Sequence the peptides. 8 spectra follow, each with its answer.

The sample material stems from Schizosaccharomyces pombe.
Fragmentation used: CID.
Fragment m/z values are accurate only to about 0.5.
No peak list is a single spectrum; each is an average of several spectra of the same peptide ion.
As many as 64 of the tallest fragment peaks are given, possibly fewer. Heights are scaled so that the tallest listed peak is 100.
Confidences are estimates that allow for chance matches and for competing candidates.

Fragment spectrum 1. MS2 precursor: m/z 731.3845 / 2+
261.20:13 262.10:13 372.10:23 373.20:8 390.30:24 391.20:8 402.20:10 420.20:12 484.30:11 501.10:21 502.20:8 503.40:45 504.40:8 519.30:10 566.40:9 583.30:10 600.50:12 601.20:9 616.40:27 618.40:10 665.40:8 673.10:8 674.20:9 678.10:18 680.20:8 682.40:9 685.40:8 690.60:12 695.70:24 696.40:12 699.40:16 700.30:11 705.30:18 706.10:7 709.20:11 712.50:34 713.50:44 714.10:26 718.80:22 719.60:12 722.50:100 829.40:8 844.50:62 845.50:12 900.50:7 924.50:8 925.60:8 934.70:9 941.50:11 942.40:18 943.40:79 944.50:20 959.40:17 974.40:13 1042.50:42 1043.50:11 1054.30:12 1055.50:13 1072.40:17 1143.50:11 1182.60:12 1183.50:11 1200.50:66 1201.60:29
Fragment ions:
y2 +NK 261.20
y3 +E 390.30
y4 +I 503.40
y5 +L 616.40
y7 +DL 844.50
y8 +V 943.40
y9 +V 1042.50
y10 +T 1143.50
y11 +G 1200.50
b2 +NM(ox) 262.10
b4 +GT 420.20
b5 +V 519.30
b6 +V 618.40
b9 +DLL 959.40
b10 +I 1072.40
y3-H2O 372.10
b4-H2O 402.20
b5-H2O 501.10
b8-NH3 829.40
b9-H2O 941.50
b9-NH3 942.40
b10-NH3 1055.50
b6-NH3 or y11++ 601.20
p-H2O++ 722.50
y3-H2O M+1 373.20
y3 M+1 391.20
y4 M+1 504.40
y7 M+1 845.50
y8 M+1 944.50
y9 M+1 1043.50
Proposed peptide: NM(ox)GTVVDLLIENK (confidence 99%)
Share of listed intensity explained: 60% | Backbone bonds with an ion: 9 of 12

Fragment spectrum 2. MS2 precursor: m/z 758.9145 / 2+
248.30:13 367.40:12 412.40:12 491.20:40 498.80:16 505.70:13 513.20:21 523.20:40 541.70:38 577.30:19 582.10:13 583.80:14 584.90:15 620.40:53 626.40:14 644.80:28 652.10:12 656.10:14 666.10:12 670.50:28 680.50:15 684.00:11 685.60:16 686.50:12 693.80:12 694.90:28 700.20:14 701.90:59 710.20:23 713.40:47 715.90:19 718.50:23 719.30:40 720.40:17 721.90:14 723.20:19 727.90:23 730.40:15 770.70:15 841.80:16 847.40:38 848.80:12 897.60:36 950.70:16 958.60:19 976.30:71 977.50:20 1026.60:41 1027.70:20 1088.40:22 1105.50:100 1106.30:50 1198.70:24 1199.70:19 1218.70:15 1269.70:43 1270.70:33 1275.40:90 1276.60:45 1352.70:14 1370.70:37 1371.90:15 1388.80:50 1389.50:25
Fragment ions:
y2 +TK 248.30
y5 +TAA 491.20
y6 +E 620.40
y7 +V 719.30
y8 +Q 847.40
y9 +E 976.30
y10 +E 1105.50
y11 +I 1218.70
y12 +G 1275.40
y13 +L 1388.80
y13++ 694.90
b4 412.40
b6 +EE 670.50
b8 +QV 897.60
b9 +E 1026.60
b11 +TA 1198.70
b12 +A 1269.70
b13 +T 1370.70
y9-H2O 958.60
b13-H2O 1352.70
y7 M+1 720.40
b9 M+1 1027.70
y10 M+1 1106.30
b11 M+1 1199.70
b12 M+1 1270.70
y12 M+1 1276.60
Proposed peptide: KLGIEEQVETAATK (confidence 99%)
Share of listed intensity explained: 57% | Backbone bonds with an ion: 12 of 13

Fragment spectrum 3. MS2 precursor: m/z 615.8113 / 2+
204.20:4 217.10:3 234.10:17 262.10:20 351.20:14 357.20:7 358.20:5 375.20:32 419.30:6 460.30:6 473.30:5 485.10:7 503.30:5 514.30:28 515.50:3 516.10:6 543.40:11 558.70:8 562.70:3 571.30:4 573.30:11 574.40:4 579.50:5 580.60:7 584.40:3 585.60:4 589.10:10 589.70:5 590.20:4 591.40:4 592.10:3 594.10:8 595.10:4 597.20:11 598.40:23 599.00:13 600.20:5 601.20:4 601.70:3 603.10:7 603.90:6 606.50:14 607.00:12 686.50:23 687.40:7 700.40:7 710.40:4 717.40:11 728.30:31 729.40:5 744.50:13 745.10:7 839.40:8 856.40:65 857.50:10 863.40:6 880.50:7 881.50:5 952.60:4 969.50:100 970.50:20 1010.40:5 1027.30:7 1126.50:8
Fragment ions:
y2 +GK 204.20
y3 +F 351.20
y4 +Y 514.30
y6 +DV 728.30
y7 +Q 856.40
y8 +L 969.50
b2 +NF 262.10
b3 +L 375.20
b4 +Q 503.30
b6 +DV 717.40
b7 +Y 880.50
y6-H2O 710.40
y7-NH3 839.40
b3-H2O 357.20
b6-NH3 700.40
b7-NH3 863.40
b8-NH3 1010.40
a2 234.10
p-H2O++ 607.00
y6 M+1 729.40
y7 M+1 857.50
y8 M+1 970.50
Proposed peptide: NFLQDVYFGK (confidence 99%)
Share of listed intensity explained: 58% | Backbone bonds with an ion: 6 of 9

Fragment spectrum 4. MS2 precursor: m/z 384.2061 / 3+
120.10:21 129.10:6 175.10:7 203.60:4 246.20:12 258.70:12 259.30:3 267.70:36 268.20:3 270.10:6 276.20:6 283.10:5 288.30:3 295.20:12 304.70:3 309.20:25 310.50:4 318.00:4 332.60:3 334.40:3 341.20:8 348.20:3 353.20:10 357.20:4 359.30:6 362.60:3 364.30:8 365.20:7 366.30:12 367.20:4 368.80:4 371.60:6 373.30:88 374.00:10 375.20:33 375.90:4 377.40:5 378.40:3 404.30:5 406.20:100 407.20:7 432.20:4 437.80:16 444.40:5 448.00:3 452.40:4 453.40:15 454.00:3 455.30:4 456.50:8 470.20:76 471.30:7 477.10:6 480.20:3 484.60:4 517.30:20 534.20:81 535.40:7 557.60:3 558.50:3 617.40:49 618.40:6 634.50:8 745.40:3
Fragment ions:
y1 +R 175.10
y2 +A 246.20
y3 +C(cam) 406.20
y4 +Q 534.20
y4++ 267.70
y5++ +F 341.20
y7++ +DL 455.30
b3 +KLD 357.20
b4 +L 470.20
b5 +F 617.40
b5++ 309.20
b6 +Q 745.40
b6++ 373.30
b7++ +C(cam) 453.40
immonium F 120.10
y3 M+1 407.20
b4 M+1 471.30
b5 M+1 618.40
Proposed peptide: KLDLFQC(cam)AR (confidence 99%)
Share of listed intensity explained: 65% | Backbone bonds with an ion: 7 of 8

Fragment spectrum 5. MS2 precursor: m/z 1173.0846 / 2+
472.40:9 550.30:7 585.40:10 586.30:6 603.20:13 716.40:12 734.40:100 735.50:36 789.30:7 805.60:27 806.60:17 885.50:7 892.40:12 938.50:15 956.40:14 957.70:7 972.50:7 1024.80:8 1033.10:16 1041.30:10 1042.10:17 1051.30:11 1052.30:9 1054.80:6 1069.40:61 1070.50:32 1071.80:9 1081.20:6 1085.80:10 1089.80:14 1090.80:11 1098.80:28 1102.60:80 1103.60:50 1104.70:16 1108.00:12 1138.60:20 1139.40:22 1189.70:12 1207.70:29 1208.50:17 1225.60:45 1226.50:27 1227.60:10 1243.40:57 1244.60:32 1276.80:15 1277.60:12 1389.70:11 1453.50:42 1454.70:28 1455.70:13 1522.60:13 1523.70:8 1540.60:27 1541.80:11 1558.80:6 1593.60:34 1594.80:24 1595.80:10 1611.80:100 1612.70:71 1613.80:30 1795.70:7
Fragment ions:
y5 550.30
y7 +PS 734.40
y8 +A 805.60
y9 +S 892.40
y11 +PL 1102.60
y12 +S 1189.70
y13 +S 1276.80
y14 +L 1389.70
b9 885.50
b10 +A 956.40
b11 +L 1069.40
b13 +SS 1243.40
b15 +PL 1453.50
b16 +S 1540.60
b17 +A 1611.80
b19 +PS 1795.70
y7-H2O 716.40
b10-H2O 938.50
b12-H2O 1138.60
b12-NH3 1139.40
b13-H2O 1225.60
b16-H2O 1522.60
b17-H2O 1593.60
a11 1041.30
y7 M+1 735.50
y8 M+1 806.60
b11 M+1 1070.50
y11 M+1 1103.60
b13 M+1 1244.60
b15 M+1 1454.70
b17 M+1 1612.70
Proposed peptide: NSHPTSSSSALSSPLSAPSFGTLL (confidence 90%)
Share of listed intensity explained: 70% | Backbone bonds with an ion: 9 of 23

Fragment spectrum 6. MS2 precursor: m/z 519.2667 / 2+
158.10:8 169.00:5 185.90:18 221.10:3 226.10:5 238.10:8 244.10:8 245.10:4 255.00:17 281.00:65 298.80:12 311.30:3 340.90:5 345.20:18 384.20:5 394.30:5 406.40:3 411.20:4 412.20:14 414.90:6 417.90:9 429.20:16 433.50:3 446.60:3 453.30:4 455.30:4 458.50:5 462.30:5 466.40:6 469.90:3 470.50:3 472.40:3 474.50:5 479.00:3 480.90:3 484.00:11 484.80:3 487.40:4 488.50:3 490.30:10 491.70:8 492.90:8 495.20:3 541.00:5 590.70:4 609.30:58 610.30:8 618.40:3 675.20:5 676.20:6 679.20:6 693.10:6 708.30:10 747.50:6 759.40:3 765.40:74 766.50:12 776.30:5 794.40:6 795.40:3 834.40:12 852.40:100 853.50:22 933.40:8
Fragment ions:
y2 +PK 244.10
y3 +T 345.20
y5 +TY 609.30
y6 +V 708.30
y7 +G 765.40
y8 +S 852.40
b5 429.20
b8 +TYT 794.40
y2-H2O 226.10
y4-H2O 490.30
y8-H2O 834.40
y8-H2O++ 417.90
b2-NH3 169.00
b3-H2O 255.00
b5-H2O 411.20
b5-NH3 412.20
b7-H2O 675.20
b7-NH3 676.20
b8-H2O 776.30
a2 158.10
y5 M+1 610.30
y7 M+1 766.50
b8 M+1 795.40
y8 M+1 853.50
Proposed peptide: NASGVTYTPK (confidence 99%)
Share of listed intensity explained: 62% | Backbone bonds with an ion: 6 of 9

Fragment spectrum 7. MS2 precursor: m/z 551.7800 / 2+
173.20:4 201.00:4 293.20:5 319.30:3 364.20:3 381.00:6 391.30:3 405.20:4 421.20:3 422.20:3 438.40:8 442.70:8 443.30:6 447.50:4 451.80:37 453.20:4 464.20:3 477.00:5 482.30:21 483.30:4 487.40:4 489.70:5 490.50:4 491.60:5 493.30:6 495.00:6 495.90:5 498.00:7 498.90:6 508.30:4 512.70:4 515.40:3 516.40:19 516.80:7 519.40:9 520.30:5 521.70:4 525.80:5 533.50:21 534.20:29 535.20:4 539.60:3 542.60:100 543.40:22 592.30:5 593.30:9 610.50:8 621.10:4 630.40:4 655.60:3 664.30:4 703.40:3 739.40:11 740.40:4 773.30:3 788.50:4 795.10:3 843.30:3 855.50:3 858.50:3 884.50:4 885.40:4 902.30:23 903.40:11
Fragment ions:
y4 482.30
y5 +Q 610.50
y6 +E 739.40
y7 +Y 902.30
y7++ 451.80
b3 +SLY 364.20
b4 +E 493.30
b7 +QPH 855.50
y4-H2O 464.20
y5-H2O 592.30
y7-H2O 884.50
y7-H2O++ 442.70
a2 173.20
y5-NH3 or a5 593.30
p-H2O++ 542.60
y4 M+1 483.30
y6 M+1 740.40
y7 M+1 903.40
Proposed peptide: SLYEQPHTK (confidence 99%)
Share of listed intensity explained: 49% | Backbone bonds with an ion: 5 of 8

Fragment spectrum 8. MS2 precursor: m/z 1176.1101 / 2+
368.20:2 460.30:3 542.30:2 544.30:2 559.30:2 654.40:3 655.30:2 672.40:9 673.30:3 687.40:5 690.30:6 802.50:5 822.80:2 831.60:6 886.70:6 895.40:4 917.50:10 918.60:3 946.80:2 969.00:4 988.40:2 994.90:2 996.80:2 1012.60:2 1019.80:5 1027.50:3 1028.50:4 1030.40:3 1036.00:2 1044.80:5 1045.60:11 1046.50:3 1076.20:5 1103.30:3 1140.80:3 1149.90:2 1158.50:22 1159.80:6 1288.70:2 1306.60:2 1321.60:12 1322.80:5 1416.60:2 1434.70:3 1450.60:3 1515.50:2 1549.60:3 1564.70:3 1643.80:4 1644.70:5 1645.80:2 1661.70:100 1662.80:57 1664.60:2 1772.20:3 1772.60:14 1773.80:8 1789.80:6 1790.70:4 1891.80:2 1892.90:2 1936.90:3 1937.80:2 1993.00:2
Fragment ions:
y4 460.30
y6 +NL 687.40
y7 +D 802.50
y8 +D 917.50
y9 +Q 1045.60
y10 +L 1158.50
y11 +Y 1321.60
y12 +E 1450.60
y13 +N 1564.70
y14 +P 1661.70
y14++ 831.60
y15 +Q 1789.80
y15++ 895.40
y16 +F 1936.90
y16++ 969.00
y18++ +LT 1076.20
b6 690.30
b9 +PNE 1030.40
b11 +YL 1306.60
b12 +Q 1434.70
b13 +D 1549.60
b14 +D 1664.60
b16 +NL 1891.80
b17 +T 1993.00
y9-H2O 1027.50
y9-NH3 1028.50
y14-H2O 1643.80
y14-NH3 1644.70
y15-NH3 1772.60
b5-H2O 544.30
b6-H2O 672.40
b9-H2O 1012.60
b11-H2O 1288.70
b12-H2O 1416.60
y8 M+1 918.60
y9 M+1 1046.50
y14-NH3 M+1 1645.80
y14 M+1 1662.80
y15 M+1 1790.70
b16 M+1 1892.90
y16 M+1 1937.80
Proposed peptide: ISLTFQPNEYLQDDNLTLVK (confidence 99%)
Share of listed intensity explained: 82% | Backbone bonds with an ion: 14 of 19